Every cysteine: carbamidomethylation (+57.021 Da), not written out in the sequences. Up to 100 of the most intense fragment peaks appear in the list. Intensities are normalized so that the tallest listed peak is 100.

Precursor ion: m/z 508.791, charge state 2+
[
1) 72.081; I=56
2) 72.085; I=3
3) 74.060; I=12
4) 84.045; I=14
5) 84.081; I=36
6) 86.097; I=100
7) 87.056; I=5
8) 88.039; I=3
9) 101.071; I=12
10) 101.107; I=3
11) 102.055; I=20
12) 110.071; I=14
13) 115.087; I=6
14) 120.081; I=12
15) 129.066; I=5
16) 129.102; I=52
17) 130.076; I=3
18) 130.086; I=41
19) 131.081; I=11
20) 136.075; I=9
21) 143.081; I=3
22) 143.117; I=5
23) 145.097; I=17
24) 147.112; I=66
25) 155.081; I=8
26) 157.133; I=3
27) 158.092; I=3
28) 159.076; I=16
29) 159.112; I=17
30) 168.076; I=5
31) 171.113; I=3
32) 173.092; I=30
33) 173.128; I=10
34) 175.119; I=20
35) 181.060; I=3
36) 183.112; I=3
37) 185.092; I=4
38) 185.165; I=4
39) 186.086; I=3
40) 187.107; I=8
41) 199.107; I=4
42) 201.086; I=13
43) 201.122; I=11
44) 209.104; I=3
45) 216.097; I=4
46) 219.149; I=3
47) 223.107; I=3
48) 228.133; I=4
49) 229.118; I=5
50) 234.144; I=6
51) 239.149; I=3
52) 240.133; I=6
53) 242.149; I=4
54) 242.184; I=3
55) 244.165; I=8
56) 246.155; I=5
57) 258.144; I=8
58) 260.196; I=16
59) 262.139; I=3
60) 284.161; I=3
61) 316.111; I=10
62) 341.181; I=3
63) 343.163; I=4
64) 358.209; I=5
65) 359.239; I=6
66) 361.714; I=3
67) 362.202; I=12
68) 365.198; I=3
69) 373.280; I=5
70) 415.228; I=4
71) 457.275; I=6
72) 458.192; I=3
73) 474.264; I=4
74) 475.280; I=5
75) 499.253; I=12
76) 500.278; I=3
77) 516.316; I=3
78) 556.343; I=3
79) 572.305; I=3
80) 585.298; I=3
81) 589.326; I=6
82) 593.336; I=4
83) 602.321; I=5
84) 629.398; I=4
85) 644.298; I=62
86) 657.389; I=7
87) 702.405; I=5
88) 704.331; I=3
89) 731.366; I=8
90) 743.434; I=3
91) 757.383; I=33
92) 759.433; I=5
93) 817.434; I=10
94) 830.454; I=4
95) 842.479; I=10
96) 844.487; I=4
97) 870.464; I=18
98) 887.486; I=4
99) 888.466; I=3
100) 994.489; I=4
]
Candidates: {"TATNLQQLK": 0.85, "something else": 0.15}
Chemical formula: C43H77N13O15
Calculated mass: 1015.5662 Da
Intensity explained: 45%
Backbone bonds with an ion: 6 of 8
Source protein: DNA ligase 3 isoform X1 (lig3, A0AC58JJX5)
Location: 817-825
Observed mass: 1015.567 Da
Order taken from the database: T1-A2
Fragment assignments:
a1	74.060
imm(Q-NH3)	84.045
imm(K-NH3)	84.081
imm(L/I)	86.097
imm(N)	87.056
imm(Q)	101.071
imm(K)	101.107
y1-H2O	129.102
y1-NH3	130.086
a2	145.097
y1	147.112
b2-H2O	155.081
b2	173.092
y2-H2O	242.184
y2	260.196
precursor-NH3²⁺	500.278
y4	516.316
y5	629.398
y6	743.434
b7	757.383
y7	844.487
b8	870.464
Likely co-fragmented peptide: QGVEQDLAR (2+, m/z 508.26): y1 175.119, b2 186.086, y2 246.155, y3 359.239, y4 474.264, y5 602.321, y6 731.366

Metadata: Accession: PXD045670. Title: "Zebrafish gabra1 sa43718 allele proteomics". Origin (species): Danio rerio. Recorded for this sample: material: whole brain homogenate. The proteins had been digested by trypsin. Tandem mass spectra were obtained on Q Exactive.